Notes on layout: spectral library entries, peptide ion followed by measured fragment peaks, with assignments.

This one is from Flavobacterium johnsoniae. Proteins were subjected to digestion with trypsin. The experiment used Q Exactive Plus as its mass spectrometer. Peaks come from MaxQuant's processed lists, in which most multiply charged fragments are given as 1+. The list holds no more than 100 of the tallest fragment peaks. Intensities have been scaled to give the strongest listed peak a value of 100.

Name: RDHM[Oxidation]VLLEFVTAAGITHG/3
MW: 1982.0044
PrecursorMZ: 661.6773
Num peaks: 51
143.118 14
145.083 7
145.096 7
147.112 17
162.088 7
166.140 7
167.092 11
199.181 8
212.101 18
213.098 25 y2
215.139 20 internal IT
219.149 16
228.225 6
235.107 7
235.768 7
239.114 12 internal TH
243.134 20 internal LE
278.617 20 b4^2
310.175 9
314.147 25 y3
343.197 8 internal VTAA
370.696 22
441.237 23 b7^2
465.279 8
484.251 10 y5
498.029 7
541.264 16
548.279 9
555.289 28 y6
589.311 9
608.311 13
612.307 8
626.328 23 y7
635.816 8
643.818 16
655.296 70 b5
663.386 21
727.368 46 y8
729.872 17
768.380 62 b6
784.404 16
826.435 14 y9
836.395 14
847.424 18
937.468 11
994.501 17
995.487 11
1010.508 100 b8
1010.515 18
1157.576 35 b9
1191.605 15
Confidence: very high